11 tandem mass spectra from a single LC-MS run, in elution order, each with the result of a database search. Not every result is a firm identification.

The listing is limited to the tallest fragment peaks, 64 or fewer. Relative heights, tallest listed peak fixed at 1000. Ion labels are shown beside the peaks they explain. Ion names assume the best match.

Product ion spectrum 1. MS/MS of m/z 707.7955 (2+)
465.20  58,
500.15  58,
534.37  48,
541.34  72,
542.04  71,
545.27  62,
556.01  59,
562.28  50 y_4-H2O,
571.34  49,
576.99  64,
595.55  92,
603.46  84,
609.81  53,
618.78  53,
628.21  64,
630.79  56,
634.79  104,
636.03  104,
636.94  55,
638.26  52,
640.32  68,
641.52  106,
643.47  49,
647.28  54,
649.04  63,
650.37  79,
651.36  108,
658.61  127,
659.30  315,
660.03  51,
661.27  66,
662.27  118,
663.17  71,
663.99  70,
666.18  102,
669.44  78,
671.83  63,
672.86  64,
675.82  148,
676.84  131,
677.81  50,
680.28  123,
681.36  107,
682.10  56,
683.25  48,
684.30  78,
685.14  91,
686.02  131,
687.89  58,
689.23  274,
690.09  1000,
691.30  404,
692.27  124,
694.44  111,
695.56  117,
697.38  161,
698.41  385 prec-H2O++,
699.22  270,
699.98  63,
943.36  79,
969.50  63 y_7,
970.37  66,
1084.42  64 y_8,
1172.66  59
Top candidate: GSVSDEEMM(diox)ELR - unlikely, 25%; alternatively GSVSDEEM(diox)MELR - unlikely, 10%
These differ only in where the modification sits.

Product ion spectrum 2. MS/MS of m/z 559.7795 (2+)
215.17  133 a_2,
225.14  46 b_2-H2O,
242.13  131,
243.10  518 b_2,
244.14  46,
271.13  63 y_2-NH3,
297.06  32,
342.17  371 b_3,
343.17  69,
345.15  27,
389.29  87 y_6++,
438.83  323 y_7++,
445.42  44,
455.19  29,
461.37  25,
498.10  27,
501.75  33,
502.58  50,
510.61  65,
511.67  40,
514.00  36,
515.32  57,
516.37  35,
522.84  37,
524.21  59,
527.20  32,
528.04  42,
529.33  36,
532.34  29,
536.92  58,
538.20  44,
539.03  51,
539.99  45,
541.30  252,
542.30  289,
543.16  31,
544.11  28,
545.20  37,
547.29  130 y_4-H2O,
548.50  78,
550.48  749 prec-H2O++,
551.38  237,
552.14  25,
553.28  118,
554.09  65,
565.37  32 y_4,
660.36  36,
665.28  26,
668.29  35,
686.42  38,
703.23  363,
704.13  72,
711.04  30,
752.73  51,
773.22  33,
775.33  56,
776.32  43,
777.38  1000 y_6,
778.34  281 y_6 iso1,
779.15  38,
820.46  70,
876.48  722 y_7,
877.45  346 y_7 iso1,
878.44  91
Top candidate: LEVPDM(diox)NIR - probable, 85%

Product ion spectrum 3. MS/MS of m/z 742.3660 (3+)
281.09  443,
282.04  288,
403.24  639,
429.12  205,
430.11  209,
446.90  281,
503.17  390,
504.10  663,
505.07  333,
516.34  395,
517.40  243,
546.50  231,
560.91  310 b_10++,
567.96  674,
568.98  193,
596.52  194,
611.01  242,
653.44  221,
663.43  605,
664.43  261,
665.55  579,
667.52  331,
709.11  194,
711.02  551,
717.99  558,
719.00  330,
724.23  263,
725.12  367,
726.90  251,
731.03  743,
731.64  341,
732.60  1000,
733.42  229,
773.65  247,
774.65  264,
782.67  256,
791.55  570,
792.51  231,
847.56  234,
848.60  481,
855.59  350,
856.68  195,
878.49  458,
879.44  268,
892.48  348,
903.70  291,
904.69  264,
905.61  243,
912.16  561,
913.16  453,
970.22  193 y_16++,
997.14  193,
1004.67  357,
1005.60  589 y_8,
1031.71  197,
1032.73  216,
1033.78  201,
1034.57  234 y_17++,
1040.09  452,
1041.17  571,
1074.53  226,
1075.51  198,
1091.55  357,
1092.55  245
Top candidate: GVEVEKVSYEVTEEEIDNR as its M+1 isotope - possible, 60%

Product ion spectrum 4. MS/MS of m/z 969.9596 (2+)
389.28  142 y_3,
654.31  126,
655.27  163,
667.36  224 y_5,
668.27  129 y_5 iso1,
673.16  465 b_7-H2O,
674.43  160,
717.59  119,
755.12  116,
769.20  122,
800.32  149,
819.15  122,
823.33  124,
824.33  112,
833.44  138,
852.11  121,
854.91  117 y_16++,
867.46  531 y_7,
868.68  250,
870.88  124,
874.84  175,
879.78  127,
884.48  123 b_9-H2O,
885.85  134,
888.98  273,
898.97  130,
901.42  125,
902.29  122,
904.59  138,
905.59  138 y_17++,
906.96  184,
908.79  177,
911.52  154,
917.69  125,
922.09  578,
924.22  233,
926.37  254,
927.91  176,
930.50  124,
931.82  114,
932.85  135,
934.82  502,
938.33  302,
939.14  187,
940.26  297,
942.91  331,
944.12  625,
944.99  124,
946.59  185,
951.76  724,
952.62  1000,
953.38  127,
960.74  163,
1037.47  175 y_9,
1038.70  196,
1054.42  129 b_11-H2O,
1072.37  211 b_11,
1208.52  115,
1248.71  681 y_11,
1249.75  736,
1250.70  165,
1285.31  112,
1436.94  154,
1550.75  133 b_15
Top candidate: ETGSGGW(ox)PNGLTVDYLEK - unlikely, 30%

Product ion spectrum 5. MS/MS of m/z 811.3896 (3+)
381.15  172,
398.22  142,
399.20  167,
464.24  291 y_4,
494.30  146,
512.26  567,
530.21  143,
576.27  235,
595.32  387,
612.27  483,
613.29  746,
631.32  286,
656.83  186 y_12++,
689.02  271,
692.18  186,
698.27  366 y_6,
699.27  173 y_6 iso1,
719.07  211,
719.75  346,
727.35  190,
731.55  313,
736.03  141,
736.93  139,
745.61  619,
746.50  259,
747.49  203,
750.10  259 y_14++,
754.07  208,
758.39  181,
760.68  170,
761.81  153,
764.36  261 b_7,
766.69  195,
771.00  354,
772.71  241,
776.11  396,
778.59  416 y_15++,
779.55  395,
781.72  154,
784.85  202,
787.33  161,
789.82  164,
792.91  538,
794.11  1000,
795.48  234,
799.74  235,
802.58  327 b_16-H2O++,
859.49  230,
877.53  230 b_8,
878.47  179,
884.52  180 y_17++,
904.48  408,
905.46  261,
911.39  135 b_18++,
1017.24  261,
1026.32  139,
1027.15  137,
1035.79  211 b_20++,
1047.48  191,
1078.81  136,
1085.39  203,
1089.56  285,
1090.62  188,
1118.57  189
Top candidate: M(diox)TVSTLVLGEGATEAEISM(ox)TSTR - unlikely, 30%

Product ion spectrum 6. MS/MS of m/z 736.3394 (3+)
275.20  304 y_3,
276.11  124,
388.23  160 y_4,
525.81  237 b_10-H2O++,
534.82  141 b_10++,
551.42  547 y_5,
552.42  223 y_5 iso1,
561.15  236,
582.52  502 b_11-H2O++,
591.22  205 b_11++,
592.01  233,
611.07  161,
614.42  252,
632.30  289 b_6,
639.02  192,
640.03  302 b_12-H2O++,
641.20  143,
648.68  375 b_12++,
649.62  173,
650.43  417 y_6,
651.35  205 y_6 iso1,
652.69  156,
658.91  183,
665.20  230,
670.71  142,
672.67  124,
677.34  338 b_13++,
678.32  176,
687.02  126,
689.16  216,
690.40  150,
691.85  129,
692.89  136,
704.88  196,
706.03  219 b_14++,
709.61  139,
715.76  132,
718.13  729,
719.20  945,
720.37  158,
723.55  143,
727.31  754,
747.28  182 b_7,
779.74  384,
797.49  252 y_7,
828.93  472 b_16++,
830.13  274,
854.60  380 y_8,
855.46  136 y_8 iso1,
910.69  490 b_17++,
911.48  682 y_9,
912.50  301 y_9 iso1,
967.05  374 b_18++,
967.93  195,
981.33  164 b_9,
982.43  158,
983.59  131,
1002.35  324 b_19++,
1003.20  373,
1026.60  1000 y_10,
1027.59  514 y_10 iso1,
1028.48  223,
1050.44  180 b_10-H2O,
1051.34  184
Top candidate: IM(ox)NGEADAM(diox)SLDGGFVYIAGK - probable, 85%

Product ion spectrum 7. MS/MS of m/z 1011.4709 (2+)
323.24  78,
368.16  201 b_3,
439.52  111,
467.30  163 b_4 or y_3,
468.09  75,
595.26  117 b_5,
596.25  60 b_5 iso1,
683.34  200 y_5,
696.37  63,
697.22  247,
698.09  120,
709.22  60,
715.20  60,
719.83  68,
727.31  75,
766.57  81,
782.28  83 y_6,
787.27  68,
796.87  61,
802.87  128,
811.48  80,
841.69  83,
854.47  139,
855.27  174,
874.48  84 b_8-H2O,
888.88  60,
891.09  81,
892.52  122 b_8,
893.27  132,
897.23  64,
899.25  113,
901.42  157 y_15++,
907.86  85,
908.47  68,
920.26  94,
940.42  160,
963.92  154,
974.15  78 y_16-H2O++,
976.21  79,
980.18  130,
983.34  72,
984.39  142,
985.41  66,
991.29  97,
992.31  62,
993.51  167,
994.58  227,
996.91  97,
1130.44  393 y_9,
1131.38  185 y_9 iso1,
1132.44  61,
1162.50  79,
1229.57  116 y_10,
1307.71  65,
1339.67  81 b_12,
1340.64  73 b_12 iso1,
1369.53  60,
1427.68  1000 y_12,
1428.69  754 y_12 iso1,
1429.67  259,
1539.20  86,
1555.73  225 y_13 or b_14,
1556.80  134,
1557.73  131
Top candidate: GYFVQPTVFSNVTDEM(diox)R - likely, 80%

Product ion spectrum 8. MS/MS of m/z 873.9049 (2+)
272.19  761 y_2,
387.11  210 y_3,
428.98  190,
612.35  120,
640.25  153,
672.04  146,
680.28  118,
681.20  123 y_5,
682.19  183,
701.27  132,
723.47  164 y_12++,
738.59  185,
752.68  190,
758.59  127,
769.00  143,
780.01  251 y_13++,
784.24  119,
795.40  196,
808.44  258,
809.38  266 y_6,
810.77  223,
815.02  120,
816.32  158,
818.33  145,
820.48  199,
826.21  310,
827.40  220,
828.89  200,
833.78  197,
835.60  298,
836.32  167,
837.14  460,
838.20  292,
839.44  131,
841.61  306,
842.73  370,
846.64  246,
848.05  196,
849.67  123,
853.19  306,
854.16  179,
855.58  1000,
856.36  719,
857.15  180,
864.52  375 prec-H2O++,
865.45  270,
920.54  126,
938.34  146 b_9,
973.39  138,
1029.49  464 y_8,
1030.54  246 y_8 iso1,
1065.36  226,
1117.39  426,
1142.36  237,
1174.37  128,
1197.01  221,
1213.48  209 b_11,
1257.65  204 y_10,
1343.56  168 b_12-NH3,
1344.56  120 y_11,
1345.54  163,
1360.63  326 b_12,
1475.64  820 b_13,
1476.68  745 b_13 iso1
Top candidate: TSITSDIGM(diox)QFFDPR - probable, 90%

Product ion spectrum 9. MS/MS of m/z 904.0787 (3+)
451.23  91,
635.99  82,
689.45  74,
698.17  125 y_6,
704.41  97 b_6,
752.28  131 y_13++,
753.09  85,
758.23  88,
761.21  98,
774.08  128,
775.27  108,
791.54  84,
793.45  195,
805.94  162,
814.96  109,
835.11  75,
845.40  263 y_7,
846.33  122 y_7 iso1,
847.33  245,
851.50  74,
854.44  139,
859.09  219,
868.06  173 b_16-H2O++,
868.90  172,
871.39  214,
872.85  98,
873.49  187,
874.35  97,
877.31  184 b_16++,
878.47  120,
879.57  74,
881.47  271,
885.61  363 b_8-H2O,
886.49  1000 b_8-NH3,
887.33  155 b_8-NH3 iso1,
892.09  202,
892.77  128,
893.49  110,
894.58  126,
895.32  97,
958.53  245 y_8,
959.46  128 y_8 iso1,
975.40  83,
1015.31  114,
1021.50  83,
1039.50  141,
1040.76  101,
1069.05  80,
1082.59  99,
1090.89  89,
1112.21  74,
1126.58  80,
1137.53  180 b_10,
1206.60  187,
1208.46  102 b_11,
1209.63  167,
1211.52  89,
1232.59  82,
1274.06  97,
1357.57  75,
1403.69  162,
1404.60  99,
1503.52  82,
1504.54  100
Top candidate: AVEFQEAQAYADDNSLLFM(diox)ETSAK - unlikely, 35%

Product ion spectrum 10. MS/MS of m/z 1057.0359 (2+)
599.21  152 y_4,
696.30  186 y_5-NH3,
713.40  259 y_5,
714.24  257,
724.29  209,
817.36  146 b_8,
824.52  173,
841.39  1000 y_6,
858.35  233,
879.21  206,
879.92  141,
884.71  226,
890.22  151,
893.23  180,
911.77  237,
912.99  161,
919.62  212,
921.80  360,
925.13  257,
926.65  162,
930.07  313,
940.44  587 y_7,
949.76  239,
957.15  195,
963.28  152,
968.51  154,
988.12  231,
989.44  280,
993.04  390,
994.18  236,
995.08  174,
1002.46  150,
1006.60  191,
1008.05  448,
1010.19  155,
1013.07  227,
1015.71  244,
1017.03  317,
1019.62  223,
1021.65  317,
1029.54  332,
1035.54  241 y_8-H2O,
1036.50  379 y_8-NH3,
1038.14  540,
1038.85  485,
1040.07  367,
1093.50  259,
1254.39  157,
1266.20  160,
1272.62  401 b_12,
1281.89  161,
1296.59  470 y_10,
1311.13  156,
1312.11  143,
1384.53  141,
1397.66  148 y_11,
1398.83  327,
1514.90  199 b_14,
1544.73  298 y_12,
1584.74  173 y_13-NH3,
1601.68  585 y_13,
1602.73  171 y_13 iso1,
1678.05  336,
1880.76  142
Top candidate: VLLDAGFTNELVQNYW(ox)SK - likely, 70%

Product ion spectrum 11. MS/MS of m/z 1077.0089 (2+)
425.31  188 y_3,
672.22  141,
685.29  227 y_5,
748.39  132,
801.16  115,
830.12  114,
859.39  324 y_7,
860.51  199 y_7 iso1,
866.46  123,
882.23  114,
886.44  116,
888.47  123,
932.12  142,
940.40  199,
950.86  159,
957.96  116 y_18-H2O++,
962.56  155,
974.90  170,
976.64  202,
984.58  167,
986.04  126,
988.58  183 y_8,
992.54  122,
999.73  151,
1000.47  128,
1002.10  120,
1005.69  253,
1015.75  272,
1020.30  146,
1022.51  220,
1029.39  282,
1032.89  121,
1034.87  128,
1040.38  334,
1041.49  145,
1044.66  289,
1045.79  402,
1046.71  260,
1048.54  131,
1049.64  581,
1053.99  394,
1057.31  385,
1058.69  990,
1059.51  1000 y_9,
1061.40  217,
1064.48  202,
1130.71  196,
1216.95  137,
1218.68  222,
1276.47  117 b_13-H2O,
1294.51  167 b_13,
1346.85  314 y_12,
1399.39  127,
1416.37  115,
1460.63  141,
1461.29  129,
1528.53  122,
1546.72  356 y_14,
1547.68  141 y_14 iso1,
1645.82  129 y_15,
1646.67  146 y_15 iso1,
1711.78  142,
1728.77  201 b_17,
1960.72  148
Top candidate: M(diox)GSSLVSIESAAESSFLSYR - possible, 40%

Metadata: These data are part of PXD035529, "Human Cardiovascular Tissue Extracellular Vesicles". Sample conditions: organism: Homo sapiens; material: carotid artery tissue extracellular vesicles. Digestion protease: trypsin. Precursors were fragmented using CID; instrument: Orbitrap Fusion Lumos. Fragments were measured at unit resolution, so match them within 0.5 m/z.